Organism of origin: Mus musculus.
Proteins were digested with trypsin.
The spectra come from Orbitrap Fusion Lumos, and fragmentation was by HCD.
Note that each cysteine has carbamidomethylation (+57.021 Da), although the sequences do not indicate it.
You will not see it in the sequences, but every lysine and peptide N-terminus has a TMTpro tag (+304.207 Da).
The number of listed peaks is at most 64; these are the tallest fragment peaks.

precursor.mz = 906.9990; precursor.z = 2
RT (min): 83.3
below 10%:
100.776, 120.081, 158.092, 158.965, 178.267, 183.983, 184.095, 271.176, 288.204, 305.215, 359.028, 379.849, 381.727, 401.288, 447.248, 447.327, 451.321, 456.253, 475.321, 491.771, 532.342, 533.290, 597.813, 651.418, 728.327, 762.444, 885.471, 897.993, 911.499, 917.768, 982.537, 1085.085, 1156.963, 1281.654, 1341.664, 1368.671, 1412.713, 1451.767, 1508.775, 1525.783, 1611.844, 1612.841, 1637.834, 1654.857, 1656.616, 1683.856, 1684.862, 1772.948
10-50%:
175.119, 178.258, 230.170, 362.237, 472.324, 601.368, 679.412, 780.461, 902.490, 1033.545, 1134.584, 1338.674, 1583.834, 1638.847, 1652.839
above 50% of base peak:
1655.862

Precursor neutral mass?
M = (m/z − 1.00728) × 2 = 1811.983 Da.

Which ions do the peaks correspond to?
175.119 [y1] | 472.324 [y4] | 1338.674 [y12] | 601.368 [y5] | 362.237 [b1] | 780.461 [b5] | 679.412 [b4] | 902.490 [y8] | 1033.545 [y9] | 1134.584 [y10] | 911.499 [b6] | 532.342 [b3] | 982.537 [b7] | 447.327 [a2] | 1281.654 [y11] | 475.321 [b2] | 305.215 [tag ion] | 1341.664 [b10] | 1412.713 [b11] | 1451.767 [y13] | 897.993 [precursor-H2O++] | 271.176 [y2-NH3] | 1525.783 [b12] | 401.288 [y3] | 651.418 [a4] | 885.471 [y8-NH3] | 120.081 [immonium F] | 762.444 [b5-H2O] | 158.092 [y1-NH3] | 288.204 [y2]

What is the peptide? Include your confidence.
GLGFTMATEEAIIR
Conf.: confident

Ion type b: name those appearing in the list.
b1, b2, b3, b4, b5, b6, b7, b10, b11 and b12.